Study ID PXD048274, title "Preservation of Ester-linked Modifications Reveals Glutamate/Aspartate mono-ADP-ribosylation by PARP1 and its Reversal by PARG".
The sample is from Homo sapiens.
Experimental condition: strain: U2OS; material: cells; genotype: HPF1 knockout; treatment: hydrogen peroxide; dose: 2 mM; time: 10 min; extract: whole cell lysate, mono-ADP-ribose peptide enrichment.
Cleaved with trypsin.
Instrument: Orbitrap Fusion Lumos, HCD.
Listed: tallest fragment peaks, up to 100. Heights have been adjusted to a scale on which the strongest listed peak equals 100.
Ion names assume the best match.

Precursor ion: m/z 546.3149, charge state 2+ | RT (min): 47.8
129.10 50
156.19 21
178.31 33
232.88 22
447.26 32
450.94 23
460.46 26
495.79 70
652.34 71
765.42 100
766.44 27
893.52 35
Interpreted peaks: {"y5": 652.34, "y6": 765.42, "y7": 893.52, "y7^2+": 447.26, "y8^2+": 495.79}
Possible identities: {"TPKIQVYSR": 0.99}
PTMs: none; Theoretical neutral mass: 1090.6135 Da; Intensity explained: 60%; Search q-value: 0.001; From protein: Beta-2-microglobulin (B2M, P61769); Species: Homo sapiens; Observed mass: 1090.615 Da; Order not shown by the fragments: Q5-R9